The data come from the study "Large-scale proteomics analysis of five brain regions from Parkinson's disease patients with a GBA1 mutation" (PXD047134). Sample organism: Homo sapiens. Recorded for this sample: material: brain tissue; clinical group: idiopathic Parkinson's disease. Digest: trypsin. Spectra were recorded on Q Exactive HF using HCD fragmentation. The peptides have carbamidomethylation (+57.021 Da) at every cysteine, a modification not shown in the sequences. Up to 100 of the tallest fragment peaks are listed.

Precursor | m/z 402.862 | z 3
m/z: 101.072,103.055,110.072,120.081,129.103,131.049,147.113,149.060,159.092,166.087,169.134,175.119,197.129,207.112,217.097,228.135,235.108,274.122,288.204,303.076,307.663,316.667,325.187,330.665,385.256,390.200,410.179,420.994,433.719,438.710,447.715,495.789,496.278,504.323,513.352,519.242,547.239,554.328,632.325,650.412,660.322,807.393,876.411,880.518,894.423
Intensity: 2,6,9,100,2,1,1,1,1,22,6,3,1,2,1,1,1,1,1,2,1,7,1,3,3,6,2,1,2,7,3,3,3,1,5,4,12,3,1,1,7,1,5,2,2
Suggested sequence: SGQHHIFSFF
ID confidence: secure
Elemental formula: C58H75N15O14; Share of listed intensity explained: 76%; Bond coverage: 6 of 9; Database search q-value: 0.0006; Protein: Ankyrin-2 (ANK2, Q01484); Location: 1395-1404; Species: Homo sapiens; Neutral mass: 1205.564 Da; Cleavage: one end was not made by the enzyme
Peak identities: 120.081: imm(F) | 166.087: y1+ | 547.239: b5+ | 110.072: imm(H) | 438.710: b8-H2O++ | 660.322: b6+ | 390.200: y6-H2O++ | 876.411: b8-H2O+ | 519.242: a5+ | 330.665: b6++ | 447.715: b8++ | 410.179: b4+ | 101.072: imm(Q) | 207.112: internal-FS-CO | 894.423: b8+ | 632.325: a6+ | 807.393: b7+ | 274.122: b5++ | 235.108: internal-FS | 217.097: internal-FS-H2O